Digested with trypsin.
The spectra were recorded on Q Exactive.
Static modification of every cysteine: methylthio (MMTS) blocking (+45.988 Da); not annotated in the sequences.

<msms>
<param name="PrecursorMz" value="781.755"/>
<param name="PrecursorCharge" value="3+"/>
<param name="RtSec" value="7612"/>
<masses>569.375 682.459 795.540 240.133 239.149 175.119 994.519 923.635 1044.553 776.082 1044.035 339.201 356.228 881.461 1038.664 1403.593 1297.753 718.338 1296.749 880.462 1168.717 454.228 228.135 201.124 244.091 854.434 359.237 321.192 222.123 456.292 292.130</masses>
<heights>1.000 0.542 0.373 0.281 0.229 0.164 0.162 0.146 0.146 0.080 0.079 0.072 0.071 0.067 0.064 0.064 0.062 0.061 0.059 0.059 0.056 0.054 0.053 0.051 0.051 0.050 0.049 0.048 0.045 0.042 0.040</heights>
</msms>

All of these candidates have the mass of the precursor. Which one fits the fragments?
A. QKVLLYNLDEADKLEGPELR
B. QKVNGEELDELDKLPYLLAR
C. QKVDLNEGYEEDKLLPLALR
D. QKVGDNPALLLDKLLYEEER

C (QKVDLNEGYEEDKLLPLALR).

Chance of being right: 0.99
Interpreted peaks:
- 175.119: y1
- 228.135: int. LN
- 239.149: b2-H2O
- 240.133: b2-NH3
- 244.091: int. NE
- 339.201: b3-NH3
- 356.228: b3
- 359.237: y3
- 454.228: b4-NH3
- 569.375: y5
- 682.459: y6
- 776.082: prec-NH3^3+
- 795.540: y7
- 880.462: y15^2+
- 923.635: y8
- 994.519: y17^2+
- 1038.664: y9
- 1296.749: y11
- 1297.753: y11 iso1
- 1403.593: b12-NH3